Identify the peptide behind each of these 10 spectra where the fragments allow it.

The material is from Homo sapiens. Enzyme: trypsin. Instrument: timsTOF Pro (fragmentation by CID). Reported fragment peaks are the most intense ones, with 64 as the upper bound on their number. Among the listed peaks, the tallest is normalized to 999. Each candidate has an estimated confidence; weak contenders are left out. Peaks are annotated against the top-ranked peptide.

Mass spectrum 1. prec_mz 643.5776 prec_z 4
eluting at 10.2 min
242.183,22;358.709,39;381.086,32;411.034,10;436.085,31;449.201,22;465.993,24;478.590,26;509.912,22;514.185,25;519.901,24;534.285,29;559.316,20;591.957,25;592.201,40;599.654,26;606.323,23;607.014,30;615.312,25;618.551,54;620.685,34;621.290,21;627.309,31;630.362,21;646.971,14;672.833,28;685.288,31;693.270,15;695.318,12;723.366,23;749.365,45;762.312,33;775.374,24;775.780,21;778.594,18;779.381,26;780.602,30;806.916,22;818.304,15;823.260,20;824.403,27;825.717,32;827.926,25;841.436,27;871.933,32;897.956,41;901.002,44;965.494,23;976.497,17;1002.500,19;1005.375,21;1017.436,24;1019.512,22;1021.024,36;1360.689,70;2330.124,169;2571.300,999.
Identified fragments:
1360.689 → y12+
749.365 → y13++ +H
841.436 → y15++ +AL
897.956 → y16++ +L
1019.512 → y18++ +NE
2330.124 → y20+ +YE
615.312 → y21++++ +K
242.183 → b2+ +LK
534.285 → b4+ +YE
606.323 → b10++
827.926 → b14++
2571.300 → parent+
Rank 1: LKYENELALHQSVESDVN[+0.9840]GLRR (prob. 0.75); else LKYENELALHQ[+0.9840]SVESDVNGLRR (prob. 0.05)
The peaks do not settle the modification site.

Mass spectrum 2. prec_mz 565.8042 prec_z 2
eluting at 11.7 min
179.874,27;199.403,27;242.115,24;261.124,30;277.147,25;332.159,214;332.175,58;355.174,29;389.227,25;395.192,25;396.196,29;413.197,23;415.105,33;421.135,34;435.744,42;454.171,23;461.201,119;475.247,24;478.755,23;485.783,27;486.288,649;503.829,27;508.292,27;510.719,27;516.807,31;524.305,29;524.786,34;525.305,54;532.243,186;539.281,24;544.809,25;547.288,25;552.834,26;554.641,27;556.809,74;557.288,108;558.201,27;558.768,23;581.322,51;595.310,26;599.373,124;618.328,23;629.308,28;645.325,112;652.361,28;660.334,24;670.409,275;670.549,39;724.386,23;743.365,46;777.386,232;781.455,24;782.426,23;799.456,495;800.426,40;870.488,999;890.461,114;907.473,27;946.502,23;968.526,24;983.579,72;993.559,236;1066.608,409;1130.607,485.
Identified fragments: none
Rank 1: unassigned

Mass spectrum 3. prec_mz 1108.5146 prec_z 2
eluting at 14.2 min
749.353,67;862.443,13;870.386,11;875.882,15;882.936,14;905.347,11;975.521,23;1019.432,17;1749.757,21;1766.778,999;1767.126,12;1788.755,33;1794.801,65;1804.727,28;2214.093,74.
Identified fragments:
1794.801 → b15+
Rank 1: LWTELC[+57.0215]QTQSAM[+15.9949]SKNC[+57.0215]IK at M+2 (prob. 0.15); else LW[+15.9949]TELC[+57.0215]QTQSAMSKNC[+57.0215]IK at M+2 (prob. 0.10)
The peaks do not settle the modification site.

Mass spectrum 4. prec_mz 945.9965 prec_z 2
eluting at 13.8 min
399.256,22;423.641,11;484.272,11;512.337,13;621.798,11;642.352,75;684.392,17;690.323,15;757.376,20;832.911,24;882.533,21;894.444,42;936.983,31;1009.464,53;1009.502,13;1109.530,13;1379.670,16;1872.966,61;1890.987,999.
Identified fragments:
642.352 → y6+
757.376 → y7+ +D
894.444 → y8+ +H
1009.464 → y9+ +N[+0.9840]
1379.670 → y13+
690.323 → y13++
832.911 → y16++ +TAI
399.256 → b4+
512.337 → b5+ +I
684.392 → b7+ +GD
882.533 → b9+ +VV
936.983 → parent-H2O++
1890.987 → parent+
Rank 1: LITAIGDVVN[+0.9840]HDPVVGDR (prob. 0.90)

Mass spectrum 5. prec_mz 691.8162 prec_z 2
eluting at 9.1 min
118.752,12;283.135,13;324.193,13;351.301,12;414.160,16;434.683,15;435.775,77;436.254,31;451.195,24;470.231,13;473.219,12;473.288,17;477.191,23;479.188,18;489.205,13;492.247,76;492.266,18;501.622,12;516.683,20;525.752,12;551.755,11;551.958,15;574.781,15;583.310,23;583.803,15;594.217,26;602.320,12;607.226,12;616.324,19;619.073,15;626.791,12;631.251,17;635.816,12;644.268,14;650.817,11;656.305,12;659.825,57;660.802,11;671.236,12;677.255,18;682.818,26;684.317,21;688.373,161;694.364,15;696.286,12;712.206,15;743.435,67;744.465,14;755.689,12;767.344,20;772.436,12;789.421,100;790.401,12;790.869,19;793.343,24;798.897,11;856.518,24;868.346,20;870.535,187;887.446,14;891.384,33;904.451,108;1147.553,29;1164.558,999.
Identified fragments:
492.247 → y4+
688.373 → y6+ +PV
789.421 → y7+ +T
904.451 → y8+ +D
1164.558 → y10+ +PY
656.305 → y11++ +M[+15.9949]
479.188 → b4+
594.217 → b5+ +D
891.384 → b8+ +TPV
525.752 → y9-NH3++
1147.553 → y10-NH3+
677.255 → b6-H2O+
451.195 → a4+
682.818 → parent-H2O++
477.191 → int. PYDT
Rank 1: AM[+15.9949]PYDTPVPGYR (prob. 0.99)

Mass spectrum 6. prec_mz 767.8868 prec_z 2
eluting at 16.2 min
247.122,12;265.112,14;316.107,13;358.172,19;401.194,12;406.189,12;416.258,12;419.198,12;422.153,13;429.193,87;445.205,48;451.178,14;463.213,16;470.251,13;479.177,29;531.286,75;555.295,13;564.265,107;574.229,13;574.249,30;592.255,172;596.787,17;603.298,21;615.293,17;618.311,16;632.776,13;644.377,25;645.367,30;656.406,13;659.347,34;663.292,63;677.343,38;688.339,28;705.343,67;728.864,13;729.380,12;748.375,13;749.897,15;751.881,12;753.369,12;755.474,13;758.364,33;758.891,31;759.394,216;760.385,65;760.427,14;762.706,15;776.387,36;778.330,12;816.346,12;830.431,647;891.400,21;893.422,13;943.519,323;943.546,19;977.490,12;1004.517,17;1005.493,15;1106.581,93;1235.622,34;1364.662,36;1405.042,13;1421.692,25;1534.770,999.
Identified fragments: none
Rank 1: not identified

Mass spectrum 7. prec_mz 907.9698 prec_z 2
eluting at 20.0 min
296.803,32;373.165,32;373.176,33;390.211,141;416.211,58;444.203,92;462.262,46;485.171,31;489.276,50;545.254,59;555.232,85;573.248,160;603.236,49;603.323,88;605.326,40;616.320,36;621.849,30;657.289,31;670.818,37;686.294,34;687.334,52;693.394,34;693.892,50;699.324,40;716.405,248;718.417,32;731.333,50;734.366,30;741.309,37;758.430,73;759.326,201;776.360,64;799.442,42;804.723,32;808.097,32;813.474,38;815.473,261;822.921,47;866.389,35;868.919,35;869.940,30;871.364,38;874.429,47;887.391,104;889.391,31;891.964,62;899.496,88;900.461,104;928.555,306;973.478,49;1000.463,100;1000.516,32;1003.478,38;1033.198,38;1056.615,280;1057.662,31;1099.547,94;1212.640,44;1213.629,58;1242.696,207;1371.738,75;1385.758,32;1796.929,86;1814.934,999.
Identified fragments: none
Rank 1: none found

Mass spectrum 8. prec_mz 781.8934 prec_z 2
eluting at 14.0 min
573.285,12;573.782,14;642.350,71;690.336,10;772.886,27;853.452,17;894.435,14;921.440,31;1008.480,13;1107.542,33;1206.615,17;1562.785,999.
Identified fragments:
642.350 → y6+
894.435 → y8+ +HD
1008.480 → y9+ +N
1107.542 → y10+ +V
1206.615 → y11+ +V
921.440 → b9+
772.886 → parent-H2O++
1562.785 → parent+
Rank 1: AIGDVVNHDPVVGDR (prob. 0.90)

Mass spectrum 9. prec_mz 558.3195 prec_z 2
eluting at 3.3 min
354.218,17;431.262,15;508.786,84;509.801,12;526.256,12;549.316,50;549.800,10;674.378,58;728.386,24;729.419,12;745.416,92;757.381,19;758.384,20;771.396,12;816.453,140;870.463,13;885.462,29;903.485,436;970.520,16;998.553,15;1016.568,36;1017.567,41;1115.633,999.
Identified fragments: none
Rank 1: unassigned

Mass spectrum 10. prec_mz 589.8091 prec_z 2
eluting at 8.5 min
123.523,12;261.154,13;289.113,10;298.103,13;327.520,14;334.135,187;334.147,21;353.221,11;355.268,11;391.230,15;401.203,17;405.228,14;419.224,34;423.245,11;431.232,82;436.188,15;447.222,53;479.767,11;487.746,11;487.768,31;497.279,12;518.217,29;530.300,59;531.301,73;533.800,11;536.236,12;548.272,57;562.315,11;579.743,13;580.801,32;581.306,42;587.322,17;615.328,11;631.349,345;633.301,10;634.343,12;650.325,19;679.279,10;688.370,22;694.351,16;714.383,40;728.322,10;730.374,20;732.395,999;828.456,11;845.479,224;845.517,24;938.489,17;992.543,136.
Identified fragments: none
Rank 1: no confident match